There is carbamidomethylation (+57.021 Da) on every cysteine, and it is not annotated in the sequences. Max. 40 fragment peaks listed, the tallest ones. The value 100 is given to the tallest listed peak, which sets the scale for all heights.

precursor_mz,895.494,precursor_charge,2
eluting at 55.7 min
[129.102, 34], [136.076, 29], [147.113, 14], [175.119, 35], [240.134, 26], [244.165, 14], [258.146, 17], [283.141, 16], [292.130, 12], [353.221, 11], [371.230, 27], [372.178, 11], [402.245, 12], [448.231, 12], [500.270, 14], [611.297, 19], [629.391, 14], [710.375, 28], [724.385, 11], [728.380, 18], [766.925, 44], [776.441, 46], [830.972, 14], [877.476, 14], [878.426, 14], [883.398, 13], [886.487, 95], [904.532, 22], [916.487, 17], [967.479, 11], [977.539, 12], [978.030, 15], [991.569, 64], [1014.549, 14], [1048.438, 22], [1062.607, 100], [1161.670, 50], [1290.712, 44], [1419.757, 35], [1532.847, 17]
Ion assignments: 1062.607 y9 | 886.487 p-18(2+) | 991.569 y8 | 1161.670 y10 | 776.441 y6 | 1290.712 y11 | 766.925 y13(2+) | 175.119 y1 | 1419.757 y12 | 710.375 y12(2+) | 371.230 b3 | 240.134 b2-18 | 904.532 y7 | 611.297 b5-18 | 728.380 b6 | 1532.847 y13 | 258.146 b2 | 500.270 b4 | 830.972 y14(2+) | 1014.549 b9 | 402.245 y3 | 372.178 internal LEE | 353.221 b3-18
Peptide call: EKLEEVASKFNLQVR
Confidence: 99%
Modified residues: none
Formula: C79H132N22O25
Theoretical neutral mass: 1788.9734 Da
Matched intensity: 74%
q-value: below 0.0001
Measured neutral mass: 1788.973 Da
Order not fixed by the main ion series: F10-L12, Q13-V14

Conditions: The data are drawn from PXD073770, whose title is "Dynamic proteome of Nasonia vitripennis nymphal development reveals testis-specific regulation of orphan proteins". The biological source of the sample is Nasonia vitripennis. Proteolysis: trypsin. Tandem mass spectra were obtained on Q Exactive HF.